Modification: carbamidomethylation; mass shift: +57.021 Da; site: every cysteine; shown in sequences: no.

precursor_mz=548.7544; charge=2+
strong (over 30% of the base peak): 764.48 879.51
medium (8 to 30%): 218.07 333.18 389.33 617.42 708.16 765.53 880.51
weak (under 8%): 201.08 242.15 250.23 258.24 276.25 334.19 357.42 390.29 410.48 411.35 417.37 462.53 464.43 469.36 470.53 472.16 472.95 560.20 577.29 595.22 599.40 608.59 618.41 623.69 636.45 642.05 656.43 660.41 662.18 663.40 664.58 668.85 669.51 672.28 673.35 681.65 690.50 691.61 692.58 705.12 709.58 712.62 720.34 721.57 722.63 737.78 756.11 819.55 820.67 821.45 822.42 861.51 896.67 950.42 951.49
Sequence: GCDFDLLEK
Chance of being right: 0.50
Alternative assignments: GCDFDILEK [0.50]
Mass alone cannot separate the I and L versions.
Fragment ions under the best match: 201.08 b2-NH3, 218.07 b2, 258.24 y2-H2O, 276.25 y2, 333.18 b3, 389.33 y3, 390.29 y3 isotope, 595.22 b5, 617.42 y5, 618.41 y5 isotope, 708.16 b6, 764.48 y6, 765.53 y6 isotope, 821.45 b7, 822.42 b7 isotope, 861.51 y7-H2O, 879.51 y7, 880.51 y7 isotope, 950.42 b8, 951.49 b8 isotope

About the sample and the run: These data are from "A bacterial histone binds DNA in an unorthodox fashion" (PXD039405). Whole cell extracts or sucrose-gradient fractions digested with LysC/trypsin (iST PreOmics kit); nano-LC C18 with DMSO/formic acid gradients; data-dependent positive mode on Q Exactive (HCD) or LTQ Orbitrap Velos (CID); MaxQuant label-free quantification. The sample: organism: Bdellovibrio bacteriovorus; material: cells; extract: sucrose gradient top fraction (soluble cytosolic proteins); method: LTQ Orbitrap Velos, CID, 120 min stepped gradient. Protease for the digest: trypsin. Peptides were fragmented with CID. Fragment tolerance: 0.5 m/z.